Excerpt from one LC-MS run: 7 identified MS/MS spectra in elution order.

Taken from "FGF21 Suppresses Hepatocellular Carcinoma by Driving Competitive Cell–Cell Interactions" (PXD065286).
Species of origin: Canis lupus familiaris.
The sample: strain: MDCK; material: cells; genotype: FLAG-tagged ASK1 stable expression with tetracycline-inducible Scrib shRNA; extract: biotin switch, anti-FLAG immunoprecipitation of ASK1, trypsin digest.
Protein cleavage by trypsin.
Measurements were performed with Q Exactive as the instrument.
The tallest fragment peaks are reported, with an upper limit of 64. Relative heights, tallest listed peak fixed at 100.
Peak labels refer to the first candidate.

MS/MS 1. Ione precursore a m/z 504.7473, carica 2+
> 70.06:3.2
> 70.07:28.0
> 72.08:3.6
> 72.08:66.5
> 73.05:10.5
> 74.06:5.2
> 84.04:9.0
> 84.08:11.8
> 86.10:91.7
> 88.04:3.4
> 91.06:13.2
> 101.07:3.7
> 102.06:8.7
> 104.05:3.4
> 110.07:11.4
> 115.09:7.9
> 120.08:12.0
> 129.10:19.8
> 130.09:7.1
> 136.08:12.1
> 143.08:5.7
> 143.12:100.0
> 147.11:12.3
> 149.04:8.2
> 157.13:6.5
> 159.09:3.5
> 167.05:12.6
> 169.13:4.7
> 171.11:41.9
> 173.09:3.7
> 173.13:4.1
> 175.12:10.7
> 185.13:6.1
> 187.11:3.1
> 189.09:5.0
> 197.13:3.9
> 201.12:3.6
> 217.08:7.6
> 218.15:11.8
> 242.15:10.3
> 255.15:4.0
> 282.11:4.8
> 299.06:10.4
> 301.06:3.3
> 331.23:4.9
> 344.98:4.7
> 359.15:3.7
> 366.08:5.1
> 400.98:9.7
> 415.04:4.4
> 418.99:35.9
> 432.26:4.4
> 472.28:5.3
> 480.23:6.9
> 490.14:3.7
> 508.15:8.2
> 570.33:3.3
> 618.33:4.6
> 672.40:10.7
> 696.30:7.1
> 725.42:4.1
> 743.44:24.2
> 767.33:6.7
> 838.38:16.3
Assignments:
143.12  a2
86.10  imm L/I
72.08  imm V
171.11  b2
129.10  y1-18
838.38  y8
147.11  y1
218.15  y2
84.08  imm K-17
242.15  b3
115.09  int. AA-28
217.08  int. TD
696.30  y6
130.09  y1-17
480.23  y4
767.33  y7
157.13  int. IA-28
185.13  int. IA
143.08  int. AA
74.06  imm T
366.08  int. TDC[+45.9877]
189.09  int. TD-28
331.23  y3
359.15  int. AATD
173.09  int. AT
201.12  y2-17
88.04  imm D
What it could be: {"AVAATDC[+45.9877]IAK": 0.90}

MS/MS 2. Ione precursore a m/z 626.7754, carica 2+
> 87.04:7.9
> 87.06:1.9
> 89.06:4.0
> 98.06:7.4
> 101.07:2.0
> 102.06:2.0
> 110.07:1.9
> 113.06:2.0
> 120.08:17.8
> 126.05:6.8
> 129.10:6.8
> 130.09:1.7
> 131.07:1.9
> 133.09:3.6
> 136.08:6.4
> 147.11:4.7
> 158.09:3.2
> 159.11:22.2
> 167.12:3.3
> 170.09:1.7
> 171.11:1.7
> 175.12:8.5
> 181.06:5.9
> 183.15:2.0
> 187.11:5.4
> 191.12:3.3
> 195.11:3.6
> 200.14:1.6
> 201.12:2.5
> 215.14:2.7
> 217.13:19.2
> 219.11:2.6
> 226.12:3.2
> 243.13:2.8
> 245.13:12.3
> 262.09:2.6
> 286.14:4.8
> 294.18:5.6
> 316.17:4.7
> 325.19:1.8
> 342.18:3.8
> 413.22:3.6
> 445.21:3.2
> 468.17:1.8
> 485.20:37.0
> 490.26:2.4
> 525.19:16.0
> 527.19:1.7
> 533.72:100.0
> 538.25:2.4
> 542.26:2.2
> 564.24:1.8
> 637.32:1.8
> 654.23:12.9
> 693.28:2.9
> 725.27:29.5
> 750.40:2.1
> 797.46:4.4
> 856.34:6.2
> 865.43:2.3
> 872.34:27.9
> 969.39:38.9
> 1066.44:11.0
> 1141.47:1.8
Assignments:
533.72  y10^2+
969.39  y9
485.20  y9^2+
725.27  y7
872.34  y8
159.11  a2
217.13  int. PF-28
120.08  imm F
525.19  y5
654.23  y6
245.13  int. PF
1066.44  y10
175.12  y1
294.18  int. VPP
187.11  b2
316.17  int. PFA
342.18  int. PPF
195.11  int. PP
413.22  int. PPFA
191.12  int. FA-28
167.12  int. PP-28
445.21  int. PFAE
158.09  y1-17
219.11  int. FA
542.26  int. PPFAE
102.06  imm E
468.17  y4
What it could be: {"SVPPFAEGGSC[+45.9877]R": 0.90}

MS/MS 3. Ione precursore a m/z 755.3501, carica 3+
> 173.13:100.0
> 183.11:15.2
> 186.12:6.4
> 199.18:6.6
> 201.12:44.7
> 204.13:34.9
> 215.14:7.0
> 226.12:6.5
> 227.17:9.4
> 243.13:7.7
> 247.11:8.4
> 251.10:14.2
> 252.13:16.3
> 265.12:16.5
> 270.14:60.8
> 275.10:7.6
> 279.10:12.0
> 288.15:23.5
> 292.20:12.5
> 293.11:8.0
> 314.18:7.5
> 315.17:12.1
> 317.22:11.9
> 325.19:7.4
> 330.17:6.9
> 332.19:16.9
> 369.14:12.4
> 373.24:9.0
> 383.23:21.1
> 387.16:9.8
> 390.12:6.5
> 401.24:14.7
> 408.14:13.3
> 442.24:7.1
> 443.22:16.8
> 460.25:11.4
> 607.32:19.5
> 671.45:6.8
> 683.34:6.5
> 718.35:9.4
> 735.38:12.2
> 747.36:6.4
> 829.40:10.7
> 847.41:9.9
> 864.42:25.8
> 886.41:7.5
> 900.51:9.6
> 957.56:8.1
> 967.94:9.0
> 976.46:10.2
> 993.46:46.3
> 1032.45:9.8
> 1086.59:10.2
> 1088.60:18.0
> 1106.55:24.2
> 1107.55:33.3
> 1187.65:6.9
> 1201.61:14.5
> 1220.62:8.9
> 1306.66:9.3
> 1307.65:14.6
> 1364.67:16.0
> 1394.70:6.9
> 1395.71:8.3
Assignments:
173.13  a2
201.12  b2
204.13  y2
1364.67  y12
183.11  b2-18
1201.61  y11
408.14  int. EYD
317.22  y3
1086.59  y10
1032.45  y17^2+
967.94  y16^2+
886.41  y15^2+
330.17  b3
671.45  y6
390.12  int. EYD-18
186.12  y2-18
747.36  y13^2+
What it could be: {"SLEYDYEYDENGDRVVLGK": 0.99}
Share of listed intensity explained: 33%
Cleavage: one end was not made by the enzyme

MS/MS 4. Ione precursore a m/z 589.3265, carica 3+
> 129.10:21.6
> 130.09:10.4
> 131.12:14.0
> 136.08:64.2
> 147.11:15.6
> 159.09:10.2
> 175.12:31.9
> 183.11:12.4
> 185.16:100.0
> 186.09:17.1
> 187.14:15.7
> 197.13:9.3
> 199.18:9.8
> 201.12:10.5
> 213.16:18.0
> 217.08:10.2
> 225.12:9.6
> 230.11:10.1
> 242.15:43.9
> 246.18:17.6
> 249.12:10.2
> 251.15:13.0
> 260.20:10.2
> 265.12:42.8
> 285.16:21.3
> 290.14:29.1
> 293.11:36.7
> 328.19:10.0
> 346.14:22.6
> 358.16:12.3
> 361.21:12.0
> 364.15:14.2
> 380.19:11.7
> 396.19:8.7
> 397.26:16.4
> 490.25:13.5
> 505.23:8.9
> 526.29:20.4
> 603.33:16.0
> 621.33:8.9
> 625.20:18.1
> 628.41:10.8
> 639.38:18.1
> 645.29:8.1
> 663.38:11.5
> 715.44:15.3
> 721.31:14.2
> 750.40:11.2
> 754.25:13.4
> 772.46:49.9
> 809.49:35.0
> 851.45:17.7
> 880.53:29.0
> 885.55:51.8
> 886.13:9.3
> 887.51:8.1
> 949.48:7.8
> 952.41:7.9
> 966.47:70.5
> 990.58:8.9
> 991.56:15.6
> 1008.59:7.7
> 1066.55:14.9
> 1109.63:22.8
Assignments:
242.15  b2
809.49  y7
880.53  y8
1109.63  y10
129.10  y1-18
285.16  int. QVG
526.29  b5
639.38  y5
397.26  y3
147.11  y1
991.56  y9-17
380.19  int. LEH
130.09  y1-17
260.20  y2
225.12  b2-17
990.58  y9-18
1008.59  y9
What it could be: {"IQVGQMTQAGLLEHLK": 0.99}
Share of listed intensity explained: 25%
Cleavage: one end was not made by the enzyme

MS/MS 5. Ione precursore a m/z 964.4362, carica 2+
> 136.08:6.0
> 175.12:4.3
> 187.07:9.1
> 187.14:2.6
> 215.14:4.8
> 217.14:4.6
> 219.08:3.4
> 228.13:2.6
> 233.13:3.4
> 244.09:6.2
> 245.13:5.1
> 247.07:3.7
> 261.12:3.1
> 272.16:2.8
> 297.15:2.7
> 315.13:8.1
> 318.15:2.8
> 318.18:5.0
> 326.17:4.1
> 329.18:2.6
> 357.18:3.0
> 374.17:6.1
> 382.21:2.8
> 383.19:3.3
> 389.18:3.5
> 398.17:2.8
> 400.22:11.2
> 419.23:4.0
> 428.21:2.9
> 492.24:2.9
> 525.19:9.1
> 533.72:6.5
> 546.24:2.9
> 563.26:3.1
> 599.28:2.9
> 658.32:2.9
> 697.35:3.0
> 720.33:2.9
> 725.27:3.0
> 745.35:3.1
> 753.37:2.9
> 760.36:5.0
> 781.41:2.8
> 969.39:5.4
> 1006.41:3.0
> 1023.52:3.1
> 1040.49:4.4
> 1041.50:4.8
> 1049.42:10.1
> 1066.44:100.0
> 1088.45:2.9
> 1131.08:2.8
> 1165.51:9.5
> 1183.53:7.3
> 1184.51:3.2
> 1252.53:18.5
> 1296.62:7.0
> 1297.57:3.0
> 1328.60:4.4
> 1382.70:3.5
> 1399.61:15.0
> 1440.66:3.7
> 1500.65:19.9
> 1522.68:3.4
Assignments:
1066.44  y10
1500.65  y14
1252.53  y12
1399.61  y13
400.22  a5
1049.42  y10-17
1165.51  y11
187.07  int. GE
525.19  y5
315.13  b4
533.72  y10^2+
244.09  int. GEG
969.39  y9
245.13  int. PF
215.14  int. IT
175.12  y1
419.23  int. GITF
745.35  b8-18
357.18  int. GEGI
725.27  y7
599.28  int. PPFAEG
658.32  b7-18
428.21  b5
272.16  int. GIT
187.14  int. IT-28
What it could be: {"AGEGITFSVPPFAEGGSC[+45.9877]R": 0.90}

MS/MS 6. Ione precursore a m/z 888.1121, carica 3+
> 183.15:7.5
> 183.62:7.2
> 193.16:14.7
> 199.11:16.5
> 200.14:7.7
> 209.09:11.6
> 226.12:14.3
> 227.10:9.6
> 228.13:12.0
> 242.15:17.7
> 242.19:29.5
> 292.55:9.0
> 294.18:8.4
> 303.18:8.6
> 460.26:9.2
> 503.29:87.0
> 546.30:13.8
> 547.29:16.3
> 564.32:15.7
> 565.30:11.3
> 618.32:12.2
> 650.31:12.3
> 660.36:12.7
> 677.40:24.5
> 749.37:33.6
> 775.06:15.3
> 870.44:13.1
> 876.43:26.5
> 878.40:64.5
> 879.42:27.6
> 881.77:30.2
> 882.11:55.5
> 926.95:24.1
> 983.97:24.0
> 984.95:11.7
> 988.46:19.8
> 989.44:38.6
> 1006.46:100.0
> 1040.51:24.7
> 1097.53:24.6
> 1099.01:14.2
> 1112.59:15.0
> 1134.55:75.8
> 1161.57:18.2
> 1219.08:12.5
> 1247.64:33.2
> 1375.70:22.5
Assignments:
1006.46  y8
503.29  y4
1134.55  y9
878.40  y7
882.11  prec-17^3+
989.44  y8-17
749.37  y6
1247.64  y10
881.77  prec-18^3+
242.19  int. LK
1040.51  y17^2+
1097.53  y18^2+
677.40  b6-18
926.95  y15^2+
983.97  y16^2+
1375.70  y11
988.46  y8-18
1161.57  y19^2+
242.15  int. LQ
199.11  a2
564.32  b5-18
618.32  y5
228.13  int. NL
209.09  b2-18
565.30  b5-17
227.10  b2
303.18  y2
200.14  int. NL-28
What it could be: {"EPLKNLNSC[+45.9877]LQQLKQEMDSLQR as its M+1 isotope": 0.90}

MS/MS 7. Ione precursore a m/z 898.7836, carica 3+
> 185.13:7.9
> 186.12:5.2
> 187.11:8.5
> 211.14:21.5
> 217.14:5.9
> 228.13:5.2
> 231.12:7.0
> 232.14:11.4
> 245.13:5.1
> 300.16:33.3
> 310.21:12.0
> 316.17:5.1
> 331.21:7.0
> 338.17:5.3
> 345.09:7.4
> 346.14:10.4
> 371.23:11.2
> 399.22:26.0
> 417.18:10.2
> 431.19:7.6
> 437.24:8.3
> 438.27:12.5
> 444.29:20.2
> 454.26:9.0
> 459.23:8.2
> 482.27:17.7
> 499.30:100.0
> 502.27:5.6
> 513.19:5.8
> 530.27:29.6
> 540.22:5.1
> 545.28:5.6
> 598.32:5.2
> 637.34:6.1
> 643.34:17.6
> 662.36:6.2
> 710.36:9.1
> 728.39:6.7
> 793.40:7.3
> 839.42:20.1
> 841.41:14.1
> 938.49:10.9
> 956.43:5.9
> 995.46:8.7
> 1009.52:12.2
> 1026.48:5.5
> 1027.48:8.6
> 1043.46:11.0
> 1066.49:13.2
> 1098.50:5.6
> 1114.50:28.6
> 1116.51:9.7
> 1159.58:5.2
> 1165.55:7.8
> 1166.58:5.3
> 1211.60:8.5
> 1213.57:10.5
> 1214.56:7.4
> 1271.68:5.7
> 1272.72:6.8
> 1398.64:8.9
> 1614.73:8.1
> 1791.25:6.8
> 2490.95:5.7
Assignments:
300.16  b3
530.27  b5
1114.50  y10
399.22  b4
444.29  y4
643.34  b6
841.41  y7
438.27  int. PLVQ
310.21  int. PLV
232.14  y2
371.23  a4
1043.46  y9
1213.57  y11
346.14  int. DVM
710.36  y6
1398.64  y13
459.23  int. LDVM
1614.73  y15
185.13  b2
331.21  y3
956.43  y8
502.27  a5
1026.48  y19^2+
316.17  int. CLV
What it could be: {"ALDVMIPLVQSEGQVASDMYCLVGR": 0.90}